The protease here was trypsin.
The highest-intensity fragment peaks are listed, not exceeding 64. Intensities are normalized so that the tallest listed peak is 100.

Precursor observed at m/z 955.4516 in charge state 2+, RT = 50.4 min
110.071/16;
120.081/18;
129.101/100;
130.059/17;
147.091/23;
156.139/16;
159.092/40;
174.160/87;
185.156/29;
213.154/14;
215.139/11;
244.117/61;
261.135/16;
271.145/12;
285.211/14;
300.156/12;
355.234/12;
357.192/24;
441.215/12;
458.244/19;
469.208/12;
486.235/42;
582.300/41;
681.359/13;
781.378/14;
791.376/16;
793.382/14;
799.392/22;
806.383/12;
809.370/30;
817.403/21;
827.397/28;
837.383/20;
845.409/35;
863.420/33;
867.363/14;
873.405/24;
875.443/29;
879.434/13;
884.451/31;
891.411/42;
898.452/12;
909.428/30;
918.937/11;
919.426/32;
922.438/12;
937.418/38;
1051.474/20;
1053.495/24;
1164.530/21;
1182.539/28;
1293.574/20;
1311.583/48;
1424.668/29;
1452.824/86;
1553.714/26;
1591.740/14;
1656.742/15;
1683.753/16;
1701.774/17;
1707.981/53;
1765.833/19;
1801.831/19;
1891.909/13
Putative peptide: WGLEIEEDQEVHALGGQ
Assignment confidence: 90%
Mods: none
Elemental formula: C83H124N22O30
Monoisotopic mass: 1908.8854 Da
Explained intensity: 25%
Bonds covered: 6 of 16
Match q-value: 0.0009
Measured neutral mass: 1908.889 Da
Cleavage: one end was not made by the enzyme
Residues whose order the peaks leave open: W1-L3, D8-V11, H12-Q17
Peak annotations:
1311.583  y12
486.235  b4
582.300  y6
159.092  immonium W
1424.668  y13
1182.539  y11
1553.714  y14
1053.495  y10
873.405  b16-H2O++
357.192  b3
1164.530  y11-H2O
1293.574  y12-H2O
110.071  immonium H
793.382  y8-NH3
300.156  internal GLE